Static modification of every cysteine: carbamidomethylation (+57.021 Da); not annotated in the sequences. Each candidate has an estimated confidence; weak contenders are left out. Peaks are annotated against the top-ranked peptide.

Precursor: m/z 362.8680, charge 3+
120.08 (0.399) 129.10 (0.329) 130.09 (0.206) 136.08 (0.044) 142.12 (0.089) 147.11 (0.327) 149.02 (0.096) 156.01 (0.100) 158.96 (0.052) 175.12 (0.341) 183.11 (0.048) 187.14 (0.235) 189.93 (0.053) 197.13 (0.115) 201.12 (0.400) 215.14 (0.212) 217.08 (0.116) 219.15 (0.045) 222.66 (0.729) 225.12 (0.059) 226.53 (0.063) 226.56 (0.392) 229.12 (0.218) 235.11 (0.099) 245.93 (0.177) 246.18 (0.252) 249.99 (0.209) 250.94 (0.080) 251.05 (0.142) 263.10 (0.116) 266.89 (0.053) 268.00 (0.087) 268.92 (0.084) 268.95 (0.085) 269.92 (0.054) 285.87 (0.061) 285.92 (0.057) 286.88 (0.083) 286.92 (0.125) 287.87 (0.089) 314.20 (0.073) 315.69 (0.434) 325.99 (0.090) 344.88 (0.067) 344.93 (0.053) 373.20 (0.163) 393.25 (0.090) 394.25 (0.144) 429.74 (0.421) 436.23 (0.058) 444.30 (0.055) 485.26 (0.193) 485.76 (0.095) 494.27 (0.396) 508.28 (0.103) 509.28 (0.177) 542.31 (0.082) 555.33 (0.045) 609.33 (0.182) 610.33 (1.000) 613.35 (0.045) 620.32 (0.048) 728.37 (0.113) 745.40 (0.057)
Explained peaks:
175.12: y1
201.12: a2
222.66: y3++
229.12: b2
314.20: y2-NH3
315.69: y5++
373.20: y6++
429.74: y7++
444.30: y3
485.26: y8-H2O++
494.27: y8++
542.31: y4-NH3
613.35: y5-NH3
728.37: y6-NH3
745.40: y6
Leading candidate: VELDADIRR (0.99)
Molecular formula: C45H79N15O16
Monoisotopic mass: 1085.5829 Da
Mass error: -0.7 ppm
Intensity explained: 35%
Backbone bonds with an ion: 6 of 8
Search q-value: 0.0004
Observed mass: 1085.582 Da

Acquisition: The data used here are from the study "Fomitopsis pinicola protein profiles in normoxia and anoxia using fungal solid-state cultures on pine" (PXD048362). The biological material was derived from Fomitopsis pinicola. Digestion enzyme: trypsin. The instrument in this experiment was Orbitrap Exploris 480.